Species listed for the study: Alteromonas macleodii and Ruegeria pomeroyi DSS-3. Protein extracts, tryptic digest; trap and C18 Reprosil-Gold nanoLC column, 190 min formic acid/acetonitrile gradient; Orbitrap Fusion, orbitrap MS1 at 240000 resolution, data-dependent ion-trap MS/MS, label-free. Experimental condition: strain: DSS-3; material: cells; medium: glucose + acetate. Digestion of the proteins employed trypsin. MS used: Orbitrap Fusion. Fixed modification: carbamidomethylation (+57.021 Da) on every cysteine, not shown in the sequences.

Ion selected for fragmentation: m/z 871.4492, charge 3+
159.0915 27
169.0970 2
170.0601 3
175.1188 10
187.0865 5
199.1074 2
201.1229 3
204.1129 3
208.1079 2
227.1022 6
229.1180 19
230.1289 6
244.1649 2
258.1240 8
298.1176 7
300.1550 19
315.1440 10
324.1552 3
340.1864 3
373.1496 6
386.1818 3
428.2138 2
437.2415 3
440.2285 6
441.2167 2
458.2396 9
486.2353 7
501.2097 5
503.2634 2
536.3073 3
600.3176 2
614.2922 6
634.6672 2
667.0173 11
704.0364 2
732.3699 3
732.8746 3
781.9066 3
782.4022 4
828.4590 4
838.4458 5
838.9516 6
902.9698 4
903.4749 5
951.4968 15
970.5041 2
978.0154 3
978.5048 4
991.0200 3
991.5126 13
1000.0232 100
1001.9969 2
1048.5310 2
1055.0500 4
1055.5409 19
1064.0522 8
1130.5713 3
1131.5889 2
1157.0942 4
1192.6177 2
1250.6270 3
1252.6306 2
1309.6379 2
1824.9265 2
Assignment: IDAWQPPEIVSQTPWQEIYRR
Assignment confidence: confident
Runners-up: none in contention
Modifications: none
Chemical formula: C120H178N32O34
Precursor error: +2.8 ppm
Intensity explained: 82%
Bonds covered: 10 of 20
Protein's organism: Ruegeria pomeroyi
Order not fixed by the main ion series: I1-D2, S11-R20
Identified fragments: 175.1188 y1 +R, 732.3699 y11^2+, 781.9066 y12^2+ +V, 838.4458 y13^2+ +I, 902.9698 y14^2+ +E, 951.4968 y15^2+ +P, 1000.0232 y16^2+ +P, 1064.0522 y17^2+ +Q, 1157.0942 y18^2+ +W, 1192.6177 y19^2+ +A, 229.1180 b2 +ID, 300.1550 b3 +A, 486.2353 b4 +W, 614.2922 b5 +Q, 1130.5713 y8-NH3, 991.0200 y16-H2O^2+, 991.5126 y16-NH3^2+, 1055.0500 y17-H2O^2+, 1055.5409 y17-NH3^2+, 1131.5889 b10-H2O, 201.1229 a2, 458.2396 a4, 199.1074 int TP, 227.1022 int PE, 230.1289 int AW-CO, 258.1240 int AW, 315.1440 int WQ, 324.1552 int PPE, 340.1864 int PEI, 373.1496 int DAW, 386.1818 int AWQ, 437.2415 int PPEI, 501.2097 int DAWQ, 536.3073 int PPEIV, 159.0915 imm. W, 732.8746 y11^2+ iso1, 782.4022 y12^2+ iso1, 838.9516 y13^2+ iso1, 903.4749 y14^2+ iso1